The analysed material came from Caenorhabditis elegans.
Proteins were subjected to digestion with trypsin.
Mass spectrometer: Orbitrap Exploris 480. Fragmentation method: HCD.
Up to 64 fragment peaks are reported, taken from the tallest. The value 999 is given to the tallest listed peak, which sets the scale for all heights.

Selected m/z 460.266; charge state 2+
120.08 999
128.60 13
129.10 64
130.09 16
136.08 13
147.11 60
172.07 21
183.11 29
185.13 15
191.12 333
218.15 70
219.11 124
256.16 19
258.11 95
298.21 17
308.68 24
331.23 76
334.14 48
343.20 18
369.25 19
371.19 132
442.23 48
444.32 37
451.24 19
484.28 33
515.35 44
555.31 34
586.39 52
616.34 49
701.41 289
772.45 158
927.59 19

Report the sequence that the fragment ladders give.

The precursor at m/z 460.266 with charge 2+ has a neutral mass of 918.517 Da.

y series | from C-terminus | start H2O + H+ (19.018):
y1 147.11: +128.09 = K
y2 218.15: +71.04 = A
y3 331.23: +113.08 = L/I
y4 444.32: +113.09 = L/I
y5 515.35: +71.03 = A
y6 586.39: +71.04 = A
y7 701.41: +115.02 = D
y8 772.45: +71.04 = A
Last y ion to MH+: 147.07 = F

b series from the N-terminal end, starting value H+ (1.007):
b2 219.11: +218.10 = perhaps A + F (order unknown)
b3 334.14: +115.03 = D

The matched sequence, FADAALIAK, has a theoretical mass of 918.517 Da. The masses do not tell L from I, so that choice is not read from the ladders.

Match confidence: firm
Peak labels: y1 = 147.11; y2 = 218.15; y3 = 331.23; y4 = 444.32; y5 = 515.35; y6 = 586.39; y7 = 701.41; y8 = 772.45; b2 = 219.11; b3 = 334.14; y1-H2O = 129.10; y1-NH3 = 130.09; a2 = 191.12; internal-AL = 185.13; internal-AAL = 256.16; internal-ADA = 258.11; internal-ALI = 298.21; internal-AALI = 369.25; internal-DAAL = 371.19; imm. F = 120.08